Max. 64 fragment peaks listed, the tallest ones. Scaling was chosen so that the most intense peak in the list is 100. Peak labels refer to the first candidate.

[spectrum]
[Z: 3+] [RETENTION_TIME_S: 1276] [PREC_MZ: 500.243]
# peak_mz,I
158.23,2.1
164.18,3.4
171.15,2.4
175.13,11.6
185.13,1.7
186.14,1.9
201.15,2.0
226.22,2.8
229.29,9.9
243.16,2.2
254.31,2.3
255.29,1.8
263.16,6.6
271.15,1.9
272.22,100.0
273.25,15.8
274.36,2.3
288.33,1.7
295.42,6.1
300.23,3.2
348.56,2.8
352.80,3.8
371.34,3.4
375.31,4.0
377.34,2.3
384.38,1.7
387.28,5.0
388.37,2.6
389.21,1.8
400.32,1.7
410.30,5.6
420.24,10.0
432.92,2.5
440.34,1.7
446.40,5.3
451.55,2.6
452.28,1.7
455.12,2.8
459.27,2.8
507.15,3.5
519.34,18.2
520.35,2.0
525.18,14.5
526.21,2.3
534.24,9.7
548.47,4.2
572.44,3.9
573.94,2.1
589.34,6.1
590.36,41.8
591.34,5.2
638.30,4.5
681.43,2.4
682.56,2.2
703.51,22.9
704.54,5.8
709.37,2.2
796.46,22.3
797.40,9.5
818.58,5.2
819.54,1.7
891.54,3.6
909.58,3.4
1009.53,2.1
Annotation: 175.13 [y1+]; 272.22 [y2+]; 387.28 [y3+]; 420.24 [b1+]; 519.34 [b2+]; 520.35 [b2+ 13C]; 534.24 [y4+]; 572.44 [b3-H2O+]; 590.36 [b3+]; 591.34 [b3+ 13C]; 681.43 [y5+]; 703.51 [b4+]; 704.54 [b4+ 13C]; 796.46 [y6+]; 797.40 [y6+ 13C]; 818.58 [b5+]; 819.54 [b5+ 13C]
Possible identities: {"[iTRAQ8plex]-DVAIDM[Oxidation]M[Oxidation]DPR": "very high"}
Mods: an iTRAQ 8-plex tag on the N-terminus, oxidation on M6 and oxidation on M7; Formula: C54[13C]7H103N16[15N]O22S2; Matched intensity: 62%; Precursor neutral mass: 1497.707 Da; Residues the ladder does not order: none

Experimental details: Sample: Rattus rattus. Recorded for this sample: material: INS-1E insulinoma cells; strain: INS-1E. The digestion used trypsin. Spectra were recorded on LTQ Orbitrap Velos using CID fragmentation. The fragment scans are low resolution (about ±0.5 m/z).